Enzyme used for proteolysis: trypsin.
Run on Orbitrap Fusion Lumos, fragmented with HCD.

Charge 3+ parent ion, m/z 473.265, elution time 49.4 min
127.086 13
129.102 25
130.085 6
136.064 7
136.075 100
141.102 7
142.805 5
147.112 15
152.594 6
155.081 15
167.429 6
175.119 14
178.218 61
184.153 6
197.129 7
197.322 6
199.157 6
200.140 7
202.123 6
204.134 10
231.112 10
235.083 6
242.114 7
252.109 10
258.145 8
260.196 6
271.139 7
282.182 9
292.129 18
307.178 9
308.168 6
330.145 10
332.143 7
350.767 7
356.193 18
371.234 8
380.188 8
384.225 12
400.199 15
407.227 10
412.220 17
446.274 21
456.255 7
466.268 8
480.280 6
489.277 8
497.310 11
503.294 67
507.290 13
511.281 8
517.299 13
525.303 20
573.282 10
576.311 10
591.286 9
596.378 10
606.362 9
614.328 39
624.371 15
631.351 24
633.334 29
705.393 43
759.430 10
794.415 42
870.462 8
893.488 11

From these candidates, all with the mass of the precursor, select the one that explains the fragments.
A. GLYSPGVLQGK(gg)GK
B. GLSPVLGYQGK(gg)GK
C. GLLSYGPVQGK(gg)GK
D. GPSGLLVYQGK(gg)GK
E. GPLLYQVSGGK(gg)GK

D
In terms of matched b and y ions, the counts are 5 for A, 8 for B, 6 for C, 12 for D and 5 for E.

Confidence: 99%
Interpreted peaks:
| m/z | ion |
|---|---|
| 127.086 | a2 |
| 129.102 | y1-H2O |
| 130.085 | y1-NH3 |
| 136.075 | immonium Y |
| 147.112 | y1 |
| 155.081 | b2 |
| 204.134 | y2 |
| 242.114 | b3 |
| 258.145 | internal-SGL |
| 292.129 | internal-YQ |
| 384.225 | a5 |
| 412.220 | b5 |
| 446.274 | y3 |
| 497.310 | a6 |
| 503.294 | y4 |
| 507.290 | b6-H2O |
| 525.303 | b6 |
| 591.286 | internal-YQGK(gg) |
| 596.378 | a7 |
| 606.362 | b7-H2O |
| 614.328 | y5-NH3 |
| 624.371 | b7 |
| 631.351 | y5 |
| 794.415 | y6 |
| 893.488 | y7 |